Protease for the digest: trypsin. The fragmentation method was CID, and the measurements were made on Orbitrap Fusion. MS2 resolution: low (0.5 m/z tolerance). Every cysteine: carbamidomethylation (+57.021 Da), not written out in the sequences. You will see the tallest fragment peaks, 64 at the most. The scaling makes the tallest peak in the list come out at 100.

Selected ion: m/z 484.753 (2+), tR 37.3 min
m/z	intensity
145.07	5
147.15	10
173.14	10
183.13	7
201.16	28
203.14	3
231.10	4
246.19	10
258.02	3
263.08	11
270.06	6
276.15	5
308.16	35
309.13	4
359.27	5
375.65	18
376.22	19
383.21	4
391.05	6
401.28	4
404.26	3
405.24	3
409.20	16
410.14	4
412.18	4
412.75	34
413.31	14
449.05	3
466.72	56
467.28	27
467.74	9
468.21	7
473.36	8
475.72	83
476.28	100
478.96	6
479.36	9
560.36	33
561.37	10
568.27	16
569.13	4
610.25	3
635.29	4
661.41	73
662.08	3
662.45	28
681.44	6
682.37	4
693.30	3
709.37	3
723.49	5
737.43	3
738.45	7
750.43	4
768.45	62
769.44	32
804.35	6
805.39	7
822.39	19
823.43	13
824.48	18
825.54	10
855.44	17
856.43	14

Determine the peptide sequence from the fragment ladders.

The precursor, m/z 484.753 with charge state 2+, has neutral mass 967.491 Da.

Starting from water plus a proton (19.018), the y series reads from the C-terminus:
y1 147.15: +128.13 = K/Q
y2 246.19: +99.04 = V
y3 359.27: +113.08 = L/I
y4 473.36: +114.09 = N
y5 560.36: +87.00 = S
y6 661.41: +101.05 = T
y7 824.48: +163.07 = Y
From the last y ion to the intact peptide (MH+): 144.02 = a mass that would fit G + S

b ions read from the N-terminal end; the starting point is a proton (1.007):
b2 145.07: +144.06 = a mass that would fit G + S
b3 308.16: +163.09 = Y
b4 409.20: +101.04 = T
b6 610.25: +201.05 = a mass that would fit N + S
b7 723.49: +113.24 = L/I
b8 822.39: +98.90 = V
From the last b ion up to MH+ less water: 128.10 = K/Q

Result: [144.06 Da]YTSNLV(K/Q), incomplete where a mass is shown. L stands for leucine or isoleucine, which have the same mass.

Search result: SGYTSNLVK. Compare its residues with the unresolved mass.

144.06 Da is SG, whose residues add up to 144.053.
Total: 967.497 Da calculated, 967.491 Da from the precursor.

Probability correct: 99%
Peak annotations:
- 145.07: b2
- 147.15: y1
- 246.19: y2
- 308.16: b3
- 359.27: y3
- 409.20: b4
- 410.14: b4 13C
- 412.75: y7^2
- 473.36: y4
- 475.72: prec-H2O^2
- 560.36: y5
- 561.37: y5 13C
- 610.25: b6
- 661.41: y6
- 723.49: b7
- 804.35: b8-H2O
- 805.39: b8-NH3
- 822.39: b8
- 824.48: y7
- 825.54: y7 13C